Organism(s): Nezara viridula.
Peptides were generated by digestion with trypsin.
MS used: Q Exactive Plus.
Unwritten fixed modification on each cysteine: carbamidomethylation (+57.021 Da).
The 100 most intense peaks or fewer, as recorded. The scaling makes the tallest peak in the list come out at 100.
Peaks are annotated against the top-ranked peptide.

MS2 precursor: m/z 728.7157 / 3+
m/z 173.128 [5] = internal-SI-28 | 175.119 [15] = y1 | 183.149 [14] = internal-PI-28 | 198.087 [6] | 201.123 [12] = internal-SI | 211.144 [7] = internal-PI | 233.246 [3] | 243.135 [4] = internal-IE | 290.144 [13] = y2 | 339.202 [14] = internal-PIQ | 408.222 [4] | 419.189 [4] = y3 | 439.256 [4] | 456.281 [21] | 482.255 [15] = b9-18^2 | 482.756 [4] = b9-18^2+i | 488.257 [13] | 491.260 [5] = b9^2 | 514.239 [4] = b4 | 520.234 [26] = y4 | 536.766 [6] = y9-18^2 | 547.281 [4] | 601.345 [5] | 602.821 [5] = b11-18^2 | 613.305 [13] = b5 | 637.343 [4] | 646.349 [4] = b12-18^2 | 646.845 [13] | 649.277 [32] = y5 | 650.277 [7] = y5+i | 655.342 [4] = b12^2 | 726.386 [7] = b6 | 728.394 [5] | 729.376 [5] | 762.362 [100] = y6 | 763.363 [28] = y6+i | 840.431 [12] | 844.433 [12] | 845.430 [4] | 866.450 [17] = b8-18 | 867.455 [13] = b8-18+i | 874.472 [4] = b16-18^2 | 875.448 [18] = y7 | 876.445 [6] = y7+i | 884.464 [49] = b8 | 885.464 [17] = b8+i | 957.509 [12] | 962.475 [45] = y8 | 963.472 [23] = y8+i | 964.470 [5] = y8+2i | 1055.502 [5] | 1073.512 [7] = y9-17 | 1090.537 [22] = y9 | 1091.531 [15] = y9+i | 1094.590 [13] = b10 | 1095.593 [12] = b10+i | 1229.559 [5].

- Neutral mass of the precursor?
  The neutral mass is 2183.125 Da, from (m/z − 1.00728) × 3.

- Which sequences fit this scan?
  YNVHVLGTPIQSIIETEDR
Probability: 0.99
Alternative assignments: n/a

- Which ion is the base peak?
  mz=762.362; ion=y6; description=the last 6 residues (IETEDR), charge 1+

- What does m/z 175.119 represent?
  mz=175.119; ion=y1; description=the last residue (R), charge 1+

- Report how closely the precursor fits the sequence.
  Theoretical m/z = 728.7147, thus error = +1.4 ppm.